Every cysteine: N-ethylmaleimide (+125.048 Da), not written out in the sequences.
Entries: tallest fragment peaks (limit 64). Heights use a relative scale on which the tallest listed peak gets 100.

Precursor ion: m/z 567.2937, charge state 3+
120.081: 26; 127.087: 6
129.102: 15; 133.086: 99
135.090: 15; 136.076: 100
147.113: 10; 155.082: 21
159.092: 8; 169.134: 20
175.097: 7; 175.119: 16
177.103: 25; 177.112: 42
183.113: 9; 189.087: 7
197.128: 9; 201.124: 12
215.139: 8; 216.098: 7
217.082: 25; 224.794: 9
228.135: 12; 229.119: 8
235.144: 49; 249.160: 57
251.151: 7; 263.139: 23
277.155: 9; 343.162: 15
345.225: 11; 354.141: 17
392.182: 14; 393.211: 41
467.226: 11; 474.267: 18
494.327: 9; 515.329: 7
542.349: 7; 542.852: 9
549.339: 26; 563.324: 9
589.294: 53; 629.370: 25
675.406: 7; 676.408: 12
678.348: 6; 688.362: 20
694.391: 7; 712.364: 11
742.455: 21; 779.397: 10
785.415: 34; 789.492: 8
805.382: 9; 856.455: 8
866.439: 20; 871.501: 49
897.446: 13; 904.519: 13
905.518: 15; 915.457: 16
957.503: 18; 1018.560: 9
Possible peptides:
  YISEHLTAPVDELGR | confident
Calculated monoisotopic mass: 1698.8577 Da
Explained intensity: 37%
Bonds covered: 9 of 14
Observed mass: 1698.859 Da
Annotation:
  136.076 imm(Y)
  249.160 a2+
  589.294 y5+
  393.211 y7++
  785.415 y7+
  688.362 y6+
  957.503 y9+
  474.267 y4+
  354.141 internal-SEH
  175.119 y1+
  915.457 b8+
  897.446 b8-H2O+
  712.364 y13++
  345.225 y3+
  467.226 internal-ISEH
  277.155 b2+
  856.455 y8+

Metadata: Organism: Drosophila melanogaster. Recorded for this sample: strain: S2R+; material: cells; genotype: control knockdown (lacZ dsRNA). Proteins were cut into peptides with trypsin. Recorded with HCD fragmentation (instrument: Q Exactive Plus).